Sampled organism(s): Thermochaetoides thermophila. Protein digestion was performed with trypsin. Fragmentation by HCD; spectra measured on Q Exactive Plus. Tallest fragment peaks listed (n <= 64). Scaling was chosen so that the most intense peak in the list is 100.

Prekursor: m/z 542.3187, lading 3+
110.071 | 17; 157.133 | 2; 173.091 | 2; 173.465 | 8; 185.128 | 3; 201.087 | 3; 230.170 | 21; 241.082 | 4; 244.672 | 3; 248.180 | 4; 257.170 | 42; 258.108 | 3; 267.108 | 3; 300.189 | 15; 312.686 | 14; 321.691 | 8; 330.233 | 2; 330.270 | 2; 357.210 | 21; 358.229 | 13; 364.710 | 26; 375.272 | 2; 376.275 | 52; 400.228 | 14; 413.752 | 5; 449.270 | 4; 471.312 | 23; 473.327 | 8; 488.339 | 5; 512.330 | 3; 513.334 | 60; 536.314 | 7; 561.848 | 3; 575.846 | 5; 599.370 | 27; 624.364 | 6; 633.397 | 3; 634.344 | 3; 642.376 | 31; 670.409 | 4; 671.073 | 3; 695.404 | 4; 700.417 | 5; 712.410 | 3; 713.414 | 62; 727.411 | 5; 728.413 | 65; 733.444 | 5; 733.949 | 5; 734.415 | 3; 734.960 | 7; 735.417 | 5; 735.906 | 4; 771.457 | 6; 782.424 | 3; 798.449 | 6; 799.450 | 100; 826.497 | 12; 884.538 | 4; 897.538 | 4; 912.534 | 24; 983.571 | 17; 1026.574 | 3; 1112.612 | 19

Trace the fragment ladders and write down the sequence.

Precursor record: m/z 542.3187 | charge 3+ | neutral mass 1623.934 Da.

y-ion ladder, read starting at the C-terminus, from H2O plus a proton (19.018):
y1 376.275: +357.257 = K(+229.16)
y2 513.334: +137.059 = H
y3 642.376: +129.042 = E
y4 713.414: +71.038 = A
y5 826.497: +113.083 = L/I
y6 897.538: +71.041 = A
y7 1026.574: +129.036 = E
From the last y ion to the whole peptide (MH+): 598.37 = a stretch that the mass alone does not identify

The b ions, taken from the N-terminus, build up from a proton (1.007):
b1 358.229: +357.222 = Q with the terminal +229.16
b2 471.312: +113.083 = L/I
b3 599.370: +128.058 = Q
b4 728.413: +129.043 = E
b5 799.450: +71.037 = A
b6 912.534: +113.084 = L/I
b7 983.571: +71.037 = A
b8 1112.612: +129.041 = E
From the last b ion to the whole peptide (MH+, less water): 494.32 = perhaps H + K(+229.16) (order unknown)

The matched peptide reads [+229.1629]-QLQEAIAEHK[+229.1629] and has a calculated mass of 1623.935 Da. Note that the steps do not separate L from I.

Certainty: almost certain
Marked peaks: y1 = 376.275 | y2 = 513.334 | y2 2+ = 257.170 | y3 = 642.376 | y3 2+ = 321.691 | y4 = 713.414 | y4 2+ = 357.210 | y5 = 826.497 | y5 2+ = 413.752 | y6 = 897.538 | y6 2+ = 449.270 | y7 = 1026.574 | b1 = 358.229 | b2 = 471.312 | b3 = 599.370 | b4 = 728.413 | b5 = 799.450 | b6 = 912.534 | b7 = 983.571 | b8 = 1112.612 | y3-H2O = 624.364 | y3-H2O 2+ = 312.686 | y4-H2O = 695.404 | b5-NH3 = 782.424 | a1 = 330.233 | a4 = 700.417 | a5 = 771.457 | a6 = 884.538 | precursor-H2O 3+ = 536.314 | int(AI-CO) = 157.133 | int(EA-CO) = 173.091 | int(AI) = 185.128 | int(EA) = 201.087 | int(QE) = 258.108 | int(EH) = 267.108 | immonium H = 110.071 | tag ion = 230.170